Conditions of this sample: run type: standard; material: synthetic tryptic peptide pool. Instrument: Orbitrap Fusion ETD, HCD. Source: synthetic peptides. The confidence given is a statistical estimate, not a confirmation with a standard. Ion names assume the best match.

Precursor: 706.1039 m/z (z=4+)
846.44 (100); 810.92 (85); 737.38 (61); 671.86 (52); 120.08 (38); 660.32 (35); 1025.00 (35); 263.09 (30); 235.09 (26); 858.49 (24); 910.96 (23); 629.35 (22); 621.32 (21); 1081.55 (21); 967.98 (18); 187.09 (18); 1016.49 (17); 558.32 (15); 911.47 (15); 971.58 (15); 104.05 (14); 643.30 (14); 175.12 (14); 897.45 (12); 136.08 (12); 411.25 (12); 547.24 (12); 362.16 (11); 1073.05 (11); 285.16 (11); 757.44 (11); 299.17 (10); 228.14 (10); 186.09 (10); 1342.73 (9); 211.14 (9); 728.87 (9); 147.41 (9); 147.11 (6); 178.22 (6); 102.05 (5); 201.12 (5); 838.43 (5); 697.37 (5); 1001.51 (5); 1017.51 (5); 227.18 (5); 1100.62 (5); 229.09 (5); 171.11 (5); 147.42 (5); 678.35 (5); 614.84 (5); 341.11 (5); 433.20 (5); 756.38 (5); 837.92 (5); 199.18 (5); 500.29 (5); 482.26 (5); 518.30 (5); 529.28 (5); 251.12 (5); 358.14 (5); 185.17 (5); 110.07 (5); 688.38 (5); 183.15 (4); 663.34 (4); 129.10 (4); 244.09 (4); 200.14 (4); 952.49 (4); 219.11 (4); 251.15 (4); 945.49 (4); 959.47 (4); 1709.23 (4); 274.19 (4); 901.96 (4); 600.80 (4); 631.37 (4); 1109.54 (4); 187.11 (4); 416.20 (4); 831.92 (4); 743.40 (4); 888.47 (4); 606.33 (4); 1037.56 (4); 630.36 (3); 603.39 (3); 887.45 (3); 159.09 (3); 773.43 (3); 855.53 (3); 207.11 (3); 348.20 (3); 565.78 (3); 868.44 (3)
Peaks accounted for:
* 175.12 = y1 +R
* 274.19 = y2 +V
* 411.25 = y3 +H
* 558.32 = y4 +F
* 629.35 = y5 +A
* 757.44 = y6 +K
* 858.49 = y7 +T
* 971.58 = y8 +I
* 1100.62 = y9 +E
* 614.84 = y10^2 +Q
* 1342.73 = y11 +N
* 671.86 = y11^2
* 737.38 = y12^2 +M
* 810.92 = y13^2 +F
* 846.44 = y14^2 +A
* 910.96 = y15^2 +E
* 967.98 = y16^2 +N
* 1025.00 = y17^2 +N
* 1081.55 = y18^2 +L
* 897.45 = y23^3
* 263.09 = b2 +MM
* 362.16 = b3 +V
* 433.20 = b4 +A
* 547.24 = b5 +N
* 660.32 = b6 +I
* 887.45 = b8 +LN
* 1001.51 = b9 +N
* 606.33 = y10-NH3^2
* 663.34 = y11-NH3^2
* 728.87 = y12-NH3^2
* 837.92 = y14-NH3^2
* 901.96 = y15-H2O^2
* 959.47 = y16-NH3^2
* 1016.49 = y17-NH3^2
* 1073.05 = y18-NH3^2
* 643.30 = b6-NH3
* 756.38 = b7-NH3
* 235.09 = a2
* 171.11 = internal-VA
* 186.09 = internal-AN
* 199.18 = internal-IL-CO
* 200.14 = internal-KA
* 219.11 = internal-AF
* 227.18 = internal-IL
* 228.14 = internal-NI
* 229.09 = internal-NN
* 244.09 = internal-NE
* 285.16 = internal-VAN
* 299.17 = internal-ANI
* 358.14 = internal-NNE
* 102.05 = imm. E
* 104.05 = imm. M
* 110.07 = imm. H
* 120.08 = imm. F
* 838.43 = y14-NH3^2 iso1
* 888.47 = b8 iso1
* 911.47 = y15^2 iso1
Best hit: MMVANILNNEAFMNQEITKAFHVR
ID confidence: 99%
Alternatives: -
Formula: C123H197N35O35S3
Calculated mass: 2820.3873 Da
Precursor mass error: -0.3 ppm
Backbone bonds with an ion: 23 of 23
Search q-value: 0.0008
Precursor neutral mass: 2820.386 Da